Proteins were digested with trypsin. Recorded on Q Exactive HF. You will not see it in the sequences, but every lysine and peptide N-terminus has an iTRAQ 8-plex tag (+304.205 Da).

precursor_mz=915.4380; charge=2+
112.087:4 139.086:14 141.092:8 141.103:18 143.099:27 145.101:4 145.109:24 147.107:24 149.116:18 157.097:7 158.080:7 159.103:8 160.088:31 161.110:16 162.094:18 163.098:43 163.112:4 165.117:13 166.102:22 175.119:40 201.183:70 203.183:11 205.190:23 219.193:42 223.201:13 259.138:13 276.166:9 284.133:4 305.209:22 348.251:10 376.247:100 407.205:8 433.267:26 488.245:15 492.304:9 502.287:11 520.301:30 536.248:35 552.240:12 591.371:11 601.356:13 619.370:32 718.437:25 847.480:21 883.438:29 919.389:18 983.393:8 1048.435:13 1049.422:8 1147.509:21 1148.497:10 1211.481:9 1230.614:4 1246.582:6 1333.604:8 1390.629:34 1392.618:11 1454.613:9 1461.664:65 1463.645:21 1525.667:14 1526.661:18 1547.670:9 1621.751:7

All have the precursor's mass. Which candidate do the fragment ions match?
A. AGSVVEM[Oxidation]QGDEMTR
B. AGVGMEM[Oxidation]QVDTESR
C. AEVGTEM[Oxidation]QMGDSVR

The answer is AGSVVEM[Oxidation]QGDEMTR, option A. A count of matched b and y ions gives 12 for A, 4 for B and 3 for C.

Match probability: 0.98
Assigned peaks: immonium R-NH3 at 112.09; y1 at 175.12; y2-NH3 at 259.14; y2 at 276.17; cleaved tag at 305.21; a1 at 348.25; b1 at 376.25; y3 at 407.21; b2 at 433.27; a3 at 492.30; b3-H2O at 502.29; b3 at 520.30; y4 at 536.25; a4 at 591.37; b4-H2O at 601.36; b4 at 619.37; b5 at 718.44; b6 at 847.48; p-CH4SO^2+ at 883.44; y8-CH4SO at 919.39; y8 at 983.39; y9-CH4SO at 1048.44; b10-CH4SO at 1230.61; y12-CH4SO at 1333.60; y13-CH4SO at 1390.63; y13 at 1454.61